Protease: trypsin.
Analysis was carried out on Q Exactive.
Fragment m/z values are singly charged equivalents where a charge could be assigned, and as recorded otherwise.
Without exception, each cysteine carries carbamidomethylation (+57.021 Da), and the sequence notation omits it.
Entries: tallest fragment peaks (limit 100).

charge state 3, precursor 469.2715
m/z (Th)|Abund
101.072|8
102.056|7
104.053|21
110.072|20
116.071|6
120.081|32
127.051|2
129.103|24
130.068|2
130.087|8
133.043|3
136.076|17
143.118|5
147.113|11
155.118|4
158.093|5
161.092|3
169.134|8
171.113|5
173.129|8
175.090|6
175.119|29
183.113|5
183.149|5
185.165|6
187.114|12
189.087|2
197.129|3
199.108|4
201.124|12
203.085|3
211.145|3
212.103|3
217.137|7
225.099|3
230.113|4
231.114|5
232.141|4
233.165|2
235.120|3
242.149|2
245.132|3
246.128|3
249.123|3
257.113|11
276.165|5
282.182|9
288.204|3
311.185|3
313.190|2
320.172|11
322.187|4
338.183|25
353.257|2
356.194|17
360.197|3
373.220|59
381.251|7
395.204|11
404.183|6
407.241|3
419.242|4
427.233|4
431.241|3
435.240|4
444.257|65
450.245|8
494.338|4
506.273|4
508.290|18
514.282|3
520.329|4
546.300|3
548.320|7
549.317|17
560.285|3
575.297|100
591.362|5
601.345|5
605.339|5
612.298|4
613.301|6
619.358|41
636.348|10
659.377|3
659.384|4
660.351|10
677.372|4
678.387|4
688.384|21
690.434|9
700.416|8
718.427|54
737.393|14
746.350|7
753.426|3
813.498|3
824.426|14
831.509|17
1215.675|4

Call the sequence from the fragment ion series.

Since the precursor at m/z 469.2715 has charge 3+, its neutral mass is 1404.793 Da.

Take water plus a proton (19.018) as the start and read the y series from the C-terminus:
y1 175.119: +156.101 = R
y2 276.165: +101.046 = T
y3 373.220: +97.055 = P
y4 444.257: +71.037 = A
y5 575.297: +131.040 = M
y6 688.384: +113.087 = L/I
Interval from the last y ion to the full peptide (MH+): 717.42 = an open gap

b series (read from the N-terminus; start 1.007, a proton):
b2 201.124: +200.117 = possibly L/I + S, or T + V (order not shown)
b3 338.183: +137.059 = H
b4 435.240: +97.057 = P
b5 548.320: +113.080 = L/I
b6 619.358: +71.038 = A
b7 718.427: +99.069 = V
b8 831.509: +113.082 = L/I

Reading, N- to C-terminus: {200.117}HPLAVLMAPTR (unresolved stretches are given as masses). Leu and Ile weigh the same, so both are written L.

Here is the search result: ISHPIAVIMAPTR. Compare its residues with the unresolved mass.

200.117 = IS (calculated 200.116)
Its calculated mass is 1404.791 Da, and the precursor gives 1404.793.

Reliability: secure, 99%
Ion assignments: 575.30 (y5), 444.26 (y4), 373.22 (y3), 718.43 (b7), 619.36 (b6), 175.12 (y1), 338.18 (b3), 688.38 (y6), 104.05 (imm(M)), 110.07 (imm(H)), 508.29 (b10-H2O(2+)), 831.51 (b8), 356.19 (y3-NH3), 187.11 (y3(2+)), 201.12 (b2), 320.17 (b3-H2O), 282.18 (internal PIA), 690.43 (a7), 700.42 (b7-H2O), 173.13 (a2), 381.25 (internal PIAV), 217.14 (internal IM-CO), 548.32 (b5), 175.09 (internal MA-CO), 158.09 (y1-NH3), 276.17 (y2), 171.11 (internal AV), 591.36 (a6), 183.15 (internal PI-CO), 183.11 (b2-H2O), 143.12 (internal AV-CO), 601.35 (b6-H2O), 427.23 (y4-NH3), 419.24 (internal HPIA), 435.24 (b4), 199.11 (internal PT), 494.34 (internal PIAVI), 211.15 (internal PI), 245.13 (internal IM), 235.12 (internal HP), 225.10 (internal SH), 203.09 (internal MA), 813.50 (b8-H2O), 407.24 (a4)